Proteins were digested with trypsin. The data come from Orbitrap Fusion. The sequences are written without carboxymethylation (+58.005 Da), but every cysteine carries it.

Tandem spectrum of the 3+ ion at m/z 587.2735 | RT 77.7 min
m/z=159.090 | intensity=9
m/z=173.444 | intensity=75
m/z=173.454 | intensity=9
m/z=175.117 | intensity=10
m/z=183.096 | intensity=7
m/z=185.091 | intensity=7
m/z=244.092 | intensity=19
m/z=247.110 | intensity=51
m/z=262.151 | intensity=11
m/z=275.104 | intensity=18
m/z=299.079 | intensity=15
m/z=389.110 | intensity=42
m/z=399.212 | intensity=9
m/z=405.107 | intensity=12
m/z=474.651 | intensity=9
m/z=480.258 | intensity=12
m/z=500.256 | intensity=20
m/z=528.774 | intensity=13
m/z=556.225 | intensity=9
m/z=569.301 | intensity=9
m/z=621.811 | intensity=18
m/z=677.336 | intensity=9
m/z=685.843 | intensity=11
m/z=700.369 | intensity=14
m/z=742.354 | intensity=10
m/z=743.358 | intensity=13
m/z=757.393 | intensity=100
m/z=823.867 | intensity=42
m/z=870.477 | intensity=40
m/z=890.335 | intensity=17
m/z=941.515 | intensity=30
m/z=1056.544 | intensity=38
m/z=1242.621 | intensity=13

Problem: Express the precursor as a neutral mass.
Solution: 1758.799 Da, the result of (m/z minus 1.00728) times 3.

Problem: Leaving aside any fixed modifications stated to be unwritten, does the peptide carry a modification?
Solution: No, there is none to report.

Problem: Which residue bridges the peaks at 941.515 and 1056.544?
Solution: Delta = 115.029; match: aspartate (D) (residue mass 115.027).

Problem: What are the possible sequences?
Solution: ICDQWDALGSLTHSR
Probability correct: 99%
Not ruled out: none

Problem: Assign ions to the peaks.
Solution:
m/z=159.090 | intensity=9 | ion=imm(W)
m/z=173.444 | intensity=75 | ion=none
m/z=173.454 | intensity=9 | ion=none
m/z=175.117 | intensity=10 | ion=y1
m/z=183.096 | intensity=7 | ion=none
m/z=185.091 | intensity=7 | ion=none
m/z=244.092 | intensity=19 | ion=internal DQ
m/z=247.110 | intensity=51 | ion=a2
m/z=262.151 | intensity=11 | ion=y2
m/z=275.104 | intensity=18 | ion=b2
m/z=299.079 | intensity=15 | ion=none
m/z=389.110 | intensity=42 | ion=none
m/z=399.212 | intensity=9 | ion=y3
m/z=405.107 | intensity=12 | ion=internal CDQ
m/z=474.651 | intensity=9 | ion=none
m/z=480.258 | intensity=12 | ion=none
m/z=500.256 | intensity=20 | ion=y4
m/z=528.774 | intensity=13 | ion=y10^2
m/z=556.225 | intensity=9 | ion=none
m/z=569.301 | intensity=9 | ion=none
m/z=621.811 | intensity=18 | ion=y11^2
m/z=677.336 | intensity=9 | ion=y12-NH3^2
m/z=685.843 | intensity=11 | ion=y12^2
m/z=700.369 | intensity=14 | ion=y6
m/z=742.354 | intensity=10 | ion=none
m/z=743.358 | intensity=13 | ion=y13^2
m/z=757.393 | intensity=100 | ion=y7
m/z=823.867 | intensity=42 | ion=y14^2
m/z=870.477 | intensity=40 | ion=y8
m/z=890.335 | intensity=17 | ion=b7
m/z=941.515 | intensity=30 | ion=y9
m/z=1056.544 | intensity=38 | ion=y10
m/z=1242.621 | intensity=13 | ion=y11

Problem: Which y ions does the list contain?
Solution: y1, y2, y3, y4, y6, y7, y8, y9, y10, y11, y12, y13 and y14.

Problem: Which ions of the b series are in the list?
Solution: b2 and b7.